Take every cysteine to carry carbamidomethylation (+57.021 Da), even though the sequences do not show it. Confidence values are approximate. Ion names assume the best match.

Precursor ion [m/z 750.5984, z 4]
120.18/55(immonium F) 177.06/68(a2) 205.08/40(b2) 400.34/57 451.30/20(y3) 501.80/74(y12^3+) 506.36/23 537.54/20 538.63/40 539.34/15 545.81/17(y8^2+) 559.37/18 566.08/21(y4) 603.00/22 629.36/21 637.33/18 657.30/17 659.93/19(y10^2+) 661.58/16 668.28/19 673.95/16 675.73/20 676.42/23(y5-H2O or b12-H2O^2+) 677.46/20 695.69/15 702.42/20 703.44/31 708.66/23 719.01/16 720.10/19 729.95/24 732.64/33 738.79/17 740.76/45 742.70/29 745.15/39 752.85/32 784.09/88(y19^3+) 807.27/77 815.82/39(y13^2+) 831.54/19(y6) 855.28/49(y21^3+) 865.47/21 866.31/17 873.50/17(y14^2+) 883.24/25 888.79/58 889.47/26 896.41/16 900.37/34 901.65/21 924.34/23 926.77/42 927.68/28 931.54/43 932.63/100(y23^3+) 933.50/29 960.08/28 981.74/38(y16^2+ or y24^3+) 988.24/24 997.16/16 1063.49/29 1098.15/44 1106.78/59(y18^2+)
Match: GFMTTIHSYTN[+0.9840]DQPSLDQMHKDLYR
How sure: 0.90
Modifications: deamidation on N11; Precursor error: +1.8 ppm; Bond coverage: 12 of 24; Order not fixed by the main ion series: G1-F2, M3-T4, T5-I6, S8-N11, P14-S15, L16-D17, Q18-M19, H20-K21, L23-R25

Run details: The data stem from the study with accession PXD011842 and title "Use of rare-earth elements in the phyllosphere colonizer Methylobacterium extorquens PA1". Species: Methylorubrum extorquens PA1. The sample: strain: PA1; material: bacterial cells. For digestion, trypsin was used. For these measurements the instrument was Orbitrap Fusion and fragmentation was done by HCD. Fragment tolerance: 0.5 m/z.